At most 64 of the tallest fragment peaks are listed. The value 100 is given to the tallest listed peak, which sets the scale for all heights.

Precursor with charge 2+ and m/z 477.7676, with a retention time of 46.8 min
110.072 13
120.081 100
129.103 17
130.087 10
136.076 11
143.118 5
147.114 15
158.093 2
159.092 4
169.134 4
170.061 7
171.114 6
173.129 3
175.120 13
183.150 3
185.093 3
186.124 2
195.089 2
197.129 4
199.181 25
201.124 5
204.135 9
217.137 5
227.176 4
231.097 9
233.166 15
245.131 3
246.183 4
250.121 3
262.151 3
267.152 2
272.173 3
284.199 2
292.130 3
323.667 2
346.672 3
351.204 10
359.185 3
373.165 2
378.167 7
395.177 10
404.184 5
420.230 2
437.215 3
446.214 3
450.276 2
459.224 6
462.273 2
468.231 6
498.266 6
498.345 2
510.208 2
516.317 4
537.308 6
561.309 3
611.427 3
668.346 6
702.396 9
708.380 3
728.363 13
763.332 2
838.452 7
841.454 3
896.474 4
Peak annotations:
147.114,y1 +K
204.135,y2 +G
351.204,y3 +F
728.363,y6 +TEF
841.454,y7 +L
227.176,b2 +IL
129.103,y1-H2O
130.087,y1-NH3
186.124,y2-H2O
199.181,a2
231.097,internal TE
378.167,internal TEF
120.081,imm. F
Shortlist:
1. ILTEFFGK 0.70
2. IITEFFGK 0.30
The sequence fits with Ile and with Leu.
Likely co-fragmented peptide: LGLMSGFVK, charge 2, m/z 476.27; its peaks: b2 171.114, y2 246.183, b3 284.199, y4 450.276, y5 537.308, y6 668.346, y8 838.452

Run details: Digestion was done with trypsin. Note that fragmentation was by HCD.